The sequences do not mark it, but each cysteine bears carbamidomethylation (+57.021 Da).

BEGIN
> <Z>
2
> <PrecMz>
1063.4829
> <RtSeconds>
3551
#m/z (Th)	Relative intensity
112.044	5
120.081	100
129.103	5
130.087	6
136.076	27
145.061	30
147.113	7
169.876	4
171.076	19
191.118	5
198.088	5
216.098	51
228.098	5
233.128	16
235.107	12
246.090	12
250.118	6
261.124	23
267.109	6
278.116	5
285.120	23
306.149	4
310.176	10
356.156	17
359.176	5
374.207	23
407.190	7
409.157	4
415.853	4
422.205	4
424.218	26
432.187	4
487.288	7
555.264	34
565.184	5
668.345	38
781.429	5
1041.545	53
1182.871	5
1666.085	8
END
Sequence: SGAFSAGGYDGDPYILMNYK
P(correct): 90%
Mods: none | Theoretical neutral mass: 2124.9463 Da | Cleavages seen: 9 of 19 | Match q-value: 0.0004 | Protein match: Oligopeptidase F (pepF, S5ZZB5) | Order taken from the database: S1-G2, F4-D12, P13-Y14
Fragment matches:
120.08 Imm-F
1041.55 y8+
216.10 b3+
668.35 y5+
555.26 y4+
145.06 b2+
136.08 Imm-Y
424.22 y3+
261.12 int(PY)
374.21 int(PYI)
233.13 int(PY-CO)
235.11 int(FS)
246.09 int(MN)
310.18 y2+
407.19 y3-NH3+
147.11 y1+
130.09 y1-NH3+
250.12 int(NY-CO)
129.10 y1-H2O+
781.43 y6+
359.18 int(LMN)
198.09 b3-H2O+
278.12 int(NY)
409.16 int(MNY)
432.19 b5-H2O+

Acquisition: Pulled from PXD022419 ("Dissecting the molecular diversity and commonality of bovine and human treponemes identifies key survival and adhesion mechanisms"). Proteins were cut into peptides with trypsin. Run on Q Exactive.